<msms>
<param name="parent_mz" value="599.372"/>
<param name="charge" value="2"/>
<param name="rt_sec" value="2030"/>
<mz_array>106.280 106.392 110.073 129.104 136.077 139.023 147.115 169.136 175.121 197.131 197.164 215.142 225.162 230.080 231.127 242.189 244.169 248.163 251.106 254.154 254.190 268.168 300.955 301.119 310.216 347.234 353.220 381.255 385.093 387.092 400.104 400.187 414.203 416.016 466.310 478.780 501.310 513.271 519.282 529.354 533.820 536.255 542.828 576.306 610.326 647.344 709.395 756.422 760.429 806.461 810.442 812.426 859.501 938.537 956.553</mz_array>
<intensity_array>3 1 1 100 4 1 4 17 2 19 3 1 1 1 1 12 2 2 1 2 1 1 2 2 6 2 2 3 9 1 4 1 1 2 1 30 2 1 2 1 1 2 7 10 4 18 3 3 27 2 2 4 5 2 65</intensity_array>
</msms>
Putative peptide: IKPVIAGGDVTK, firm
Modified residues: none
Chemical formula: C54H96N14O16
Theoretical neutral mass: 1196.7129 Da
Intensity explained: 83%
Neutral mass: 1196.729 Da
Stretches of unproven order: G8-D9
Explained peaks: 129.104 [y(1)-H2O]; 147.115 [y(1)]; 169.136 [internal-PV-CO]; 197.131 [internal-PV]; 225.162 [b(2)-NH3]; 230.080 [internal-GGD]; 242.189 [b(2)]; 248.163 [y(2)]; 301.119 [internal-AGGD]; 310.216 [internal-PVI]; 347.234 [y(3)]; 381.255 [internal-PVIA]; 478.780 [y(10)++]; 519.282 [y(5)]; 533.820 [y(11)-H2O++]; 542.828 [y(11)++]; 576.306 [y(6)]; 647.344 [y(7)]; 760.429 [y(8)]; 859.501 [y(9)]; 938.537 [y(10)-H2O]; 956.553 [y(10)]

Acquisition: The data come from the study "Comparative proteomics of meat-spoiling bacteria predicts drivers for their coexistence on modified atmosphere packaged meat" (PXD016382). The sample: material: bacterial cells; medium: meat simulation medium; time: exponential growth phase. The peptides result from digestion with trypsin. Note that the data were acquired on Q Exactive HF-X with HCD fragmentation.